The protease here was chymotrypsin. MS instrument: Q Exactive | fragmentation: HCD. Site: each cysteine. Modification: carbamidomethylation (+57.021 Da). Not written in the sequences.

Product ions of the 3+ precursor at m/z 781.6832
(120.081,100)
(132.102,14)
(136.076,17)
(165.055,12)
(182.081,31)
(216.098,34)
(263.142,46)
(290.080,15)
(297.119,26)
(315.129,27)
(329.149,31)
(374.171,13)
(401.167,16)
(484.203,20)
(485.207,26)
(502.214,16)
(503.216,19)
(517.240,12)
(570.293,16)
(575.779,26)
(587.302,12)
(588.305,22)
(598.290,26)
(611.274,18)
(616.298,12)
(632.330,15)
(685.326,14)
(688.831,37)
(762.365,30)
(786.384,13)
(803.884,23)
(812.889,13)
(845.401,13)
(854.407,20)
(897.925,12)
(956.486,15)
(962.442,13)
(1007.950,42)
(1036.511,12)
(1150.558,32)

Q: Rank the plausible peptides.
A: RNEGIDLTHNPEFTTCEFY
Chance of being right: 0.99

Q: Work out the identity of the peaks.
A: Imm-F at 120.081 | b17++ at 1007.950 | b12++ at 688.831 | b10 at 1150.558 | y2 at 329.149 | y1 at 182.081 | b13++ at 762.365 | b10++ at 575.779 | b14-H2O++ at 803.884 | b15-H2O++ at 854.407 | Imm-Y at 136.076 | internal-CE at 290.080 | b6 at 685.326 | b14++ at 812.889 | internal-PEF at 374.171 | b9 at 1036.511

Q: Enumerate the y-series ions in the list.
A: y1 and y2.

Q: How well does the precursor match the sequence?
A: A theoretical m/z of 781.6831 puts the error at +0.2 ppm.

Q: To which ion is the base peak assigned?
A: m/z 120.081, ion Imm-F, the immonium ion of phenylalanine.

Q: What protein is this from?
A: Lysine--tRNA ligase (KARS1, Q15046), residues 323 to 341.